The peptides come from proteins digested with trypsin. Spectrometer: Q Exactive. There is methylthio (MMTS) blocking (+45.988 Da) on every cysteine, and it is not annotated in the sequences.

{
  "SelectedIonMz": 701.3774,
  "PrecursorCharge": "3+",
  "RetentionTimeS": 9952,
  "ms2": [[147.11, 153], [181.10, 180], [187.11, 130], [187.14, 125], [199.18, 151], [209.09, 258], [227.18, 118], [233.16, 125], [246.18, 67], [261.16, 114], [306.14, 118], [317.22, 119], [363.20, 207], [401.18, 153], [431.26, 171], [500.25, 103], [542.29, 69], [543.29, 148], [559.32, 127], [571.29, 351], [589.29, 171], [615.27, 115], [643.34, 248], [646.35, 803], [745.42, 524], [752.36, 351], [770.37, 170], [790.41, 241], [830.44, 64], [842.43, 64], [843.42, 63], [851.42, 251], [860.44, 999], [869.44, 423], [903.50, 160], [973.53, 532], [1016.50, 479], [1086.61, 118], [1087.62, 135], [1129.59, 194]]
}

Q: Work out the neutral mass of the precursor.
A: 2101.110 Da, from (m/z − 1.00728) × 3.

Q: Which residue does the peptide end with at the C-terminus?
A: Lysine [K].

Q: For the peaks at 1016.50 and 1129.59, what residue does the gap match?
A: gap=113.09; residue=leucine or isoleucine (L/I); residue mass=113.08

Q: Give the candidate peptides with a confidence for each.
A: EPPPSVYVFLLDVSQNAVK
Probability correct: 99%
Other contenders: none

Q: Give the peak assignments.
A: 860.44 y8 | 646.35 y6 | 973.53 y9 | 745.42 y7 | 1016.50 b9 | 869.44 b8 | 752.36 b7-H2O | 209.09 b2-H2O | 851.42 b8-H2O | 643.34 internal-PPSVYV | 1129.59 b10 | 589.29 b6-H2O | 431.26 y4 | 770.37 b7 | 147.11 y1 | 401.18 internal-SQNA | 199.18 internal-LL-CO | 1087.62 y10 13C | 187.11 internal-SV | 559.32 y5 | 233.16 internal-FL-CO | 317.22 y3 | 227.18 internal-LL | 1086.61 y10 | 306.14 b3-H2O | 261.16 internal-FL | 542.29 y5-NH3 | 246.18 y2 | 842.43 y8-H2O | 843.42 y8-NH3

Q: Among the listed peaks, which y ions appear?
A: y1, y2, y3, y4, y5, y6, y7, y8, y9 and y10.